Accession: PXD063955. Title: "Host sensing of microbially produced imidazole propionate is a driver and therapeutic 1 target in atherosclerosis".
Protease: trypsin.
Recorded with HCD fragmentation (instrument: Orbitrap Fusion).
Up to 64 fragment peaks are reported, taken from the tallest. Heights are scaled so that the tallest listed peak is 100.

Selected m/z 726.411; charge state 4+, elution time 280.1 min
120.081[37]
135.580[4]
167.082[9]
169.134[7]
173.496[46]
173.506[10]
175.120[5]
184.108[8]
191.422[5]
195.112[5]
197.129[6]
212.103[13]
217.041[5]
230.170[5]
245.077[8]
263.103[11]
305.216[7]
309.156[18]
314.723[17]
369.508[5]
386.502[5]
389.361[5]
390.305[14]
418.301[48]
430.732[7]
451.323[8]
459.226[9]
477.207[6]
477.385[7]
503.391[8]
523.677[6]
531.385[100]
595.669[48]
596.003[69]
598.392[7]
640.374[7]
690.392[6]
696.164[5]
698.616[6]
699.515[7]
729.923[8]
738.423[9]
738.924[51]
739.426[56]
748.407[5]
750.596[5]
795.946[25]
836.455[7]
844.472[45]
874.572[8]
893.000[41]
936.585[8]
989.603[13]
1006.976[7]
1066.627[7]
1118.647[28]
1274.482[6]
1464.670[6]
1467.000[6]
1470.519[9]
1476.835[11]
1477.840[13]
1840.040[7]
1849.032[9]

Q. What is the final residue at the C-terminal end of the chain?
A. Arginine (R)

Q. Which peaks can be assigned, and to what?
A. 531.385 (b2) | 596.003 (y13 3+ isotope) | 739.426 (y10 2+ isotope) | 738.924 (y10 2+) | 595.669 (y13 3+) | 418.301 (b1) | 844.472 (y12 2+) | 893.000 (y13 2+) | 120.081 (immonium F) | 1118.647 (b7) | 795.946 (y11 2+) | 309.156 (PPN internal) | 390.305 (a1) | 989.603 (b6) | 212.103 (PN internal) | 1477.840 (y10 isotope) | 1476.835 (y10) | 263.103 (FD internal) | 459.226 (PVFD internal) | 245.077 (DE internal) | 729.923 (y10-H2O 2+) | 184.108 (PN-CO internal) | 936.585 (y5) | 874.572 (b5) | 503.391 (a2) | 305.216 (cleaved tag) | 169.134 (PV-CO internal) | 197.129 (PV internal) | 690.392 (y9 2+) | 175.120 (y1) | 195.112 (PP internal)

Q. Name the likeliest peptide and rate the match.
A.
1) [TMTpro]-ILPVFDEPPNPTNVEESLK[TMTpro]R [99%]

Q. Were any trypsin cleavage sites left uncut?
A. 1 altogether: after K19.

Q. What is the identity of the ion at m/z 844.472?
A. What appears at m/z 844.472 is y12 2+, namely the last 12 residues (PNPTNVEESLKR), charge 2+.